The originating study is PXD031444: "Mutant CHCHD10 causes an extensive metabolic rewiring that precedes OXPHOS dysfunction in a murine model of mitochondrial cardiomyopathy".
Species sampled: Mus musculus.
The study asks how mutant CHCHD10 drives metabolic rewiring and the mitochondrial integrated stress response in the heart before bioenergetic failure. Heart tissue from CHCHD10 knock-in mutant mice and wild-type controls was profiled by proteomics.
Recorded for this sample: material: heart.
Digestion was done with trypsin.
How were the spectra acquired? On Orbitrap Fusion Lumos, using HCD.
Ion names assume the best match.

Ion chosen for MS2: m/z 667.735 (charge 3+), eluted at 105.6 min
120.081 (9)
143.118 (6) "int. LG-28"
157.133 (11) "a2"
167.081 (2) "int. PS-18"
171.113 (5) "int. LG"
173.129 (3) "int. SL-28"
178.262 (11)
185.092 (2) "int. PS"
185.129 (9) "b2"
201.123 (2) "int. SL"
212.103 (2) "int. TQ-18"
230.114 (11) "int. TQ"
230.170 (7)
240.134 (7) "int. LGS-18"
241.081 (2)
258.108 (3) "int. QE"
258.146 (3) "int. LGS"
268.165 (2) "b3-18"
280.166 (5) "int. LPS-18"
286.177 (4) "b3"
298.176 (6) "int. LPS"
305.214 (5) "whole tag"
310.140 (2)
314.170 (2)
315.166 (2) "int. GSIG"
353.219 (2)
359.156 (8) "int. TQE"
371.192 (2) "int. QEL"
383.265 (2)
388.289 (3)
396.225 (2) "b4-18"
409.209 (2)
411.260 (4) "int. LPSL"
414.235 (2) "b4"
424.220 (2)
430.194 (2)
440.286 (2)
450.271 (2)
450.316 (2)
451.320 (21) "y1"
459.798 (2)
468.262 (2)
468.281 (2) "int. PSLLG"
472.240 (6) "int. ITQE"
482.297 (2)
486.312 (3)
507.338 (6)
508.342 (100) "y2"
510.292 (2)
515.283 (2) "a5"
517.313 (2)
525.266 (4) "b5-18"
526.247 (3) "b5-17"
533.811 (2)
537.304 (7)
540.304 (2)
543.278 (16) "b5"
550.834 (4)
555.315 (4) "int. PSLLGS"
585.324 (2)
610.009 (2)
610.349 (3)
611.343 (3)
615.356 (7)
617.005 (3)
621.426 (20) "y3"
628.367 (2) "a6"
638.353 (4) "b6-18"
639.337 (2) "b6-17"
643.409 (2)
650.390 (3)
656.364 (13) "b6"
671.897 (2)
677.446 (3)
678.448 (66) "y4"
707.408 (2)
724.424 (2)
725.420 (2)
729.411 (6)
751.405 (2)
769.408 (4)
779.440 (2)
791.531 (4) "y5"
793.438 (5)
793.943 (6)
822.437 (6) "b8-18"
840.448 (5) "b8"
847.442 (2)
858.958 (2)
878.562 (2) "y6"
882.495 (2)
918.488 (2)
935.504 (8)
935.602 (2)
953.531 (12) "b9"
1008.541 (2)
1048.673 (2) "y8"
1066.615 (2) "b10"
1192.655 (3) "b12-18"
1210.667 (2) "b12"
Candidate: AITQELPSLLGSIGLGK[TMTpro]
Reliability: high
Mods: a TMTpro tag on K17
Molecular formula: C84[13C]7H158N20[15N]2O27
Calculated mass: 2000.1842 Da
Intensity explained: 72%
Backbone bonds with an ion: 14 of 16
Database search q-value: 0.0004
Protein: Sarcalumenin (Srl, Q7TQ48)
Position in protein: 433-449
Measured neutral mass: 2000.183 Da